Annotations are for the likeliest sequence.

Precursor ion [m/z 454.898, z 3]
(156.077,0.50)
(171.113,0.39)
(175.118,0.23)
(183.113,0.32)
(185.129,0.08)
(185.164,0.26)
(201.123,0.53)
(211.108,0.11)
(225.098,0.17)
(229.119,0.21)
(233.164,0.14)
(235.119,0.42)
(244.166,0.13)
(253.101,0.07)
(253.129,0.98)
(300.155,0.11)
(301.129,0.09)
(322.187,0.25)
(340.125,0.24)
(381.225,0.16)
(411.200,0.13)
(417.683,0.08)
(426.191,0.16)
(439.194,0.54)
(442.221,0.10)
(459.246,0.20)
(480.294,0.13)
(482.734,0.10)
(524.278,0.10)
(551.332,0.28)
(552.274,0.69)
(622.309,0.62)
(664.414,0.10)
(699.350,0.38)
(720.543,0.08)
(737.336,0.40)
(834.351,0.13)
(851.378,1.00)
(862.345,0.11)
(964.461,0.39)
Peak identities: 175.118 y(1); 322.187 y(2); 459.246 y(3); 622.309 y(4); 737.336 y(5); 851.378 y(6); 426.191 y(6)^2; 964.461 y(7); 482.734 y(7)^2; 171.113 b(2); 300.155 b(3); 442.221 y(3)-NH3; 834.351 y(6)-NH3; 417.683 y(6)-NH3^2
Candidate sequences:
1. GLEVINDYHFR | very high, 99%
Matched intensity: 37%; Bond coverage: 9 of 10; Order not fixed by the main ion series: G1-L2

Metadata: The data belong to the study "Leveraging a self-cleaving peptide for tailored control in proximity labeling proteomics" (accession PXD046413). The biological material was derived from Homo sapiens. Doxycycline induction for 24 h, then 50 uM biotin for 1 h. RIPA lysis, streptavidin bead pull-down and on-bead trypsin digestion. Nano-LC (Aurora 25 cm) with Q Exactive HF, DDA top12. Sample conditions: material: cells; extract: streptavidin pull-down of biotinylated proteins. Digest: trypsin. What were the spectra measured on? Q Exactive HF. Charge deconvolution was applied to those fragments whose charge was readable.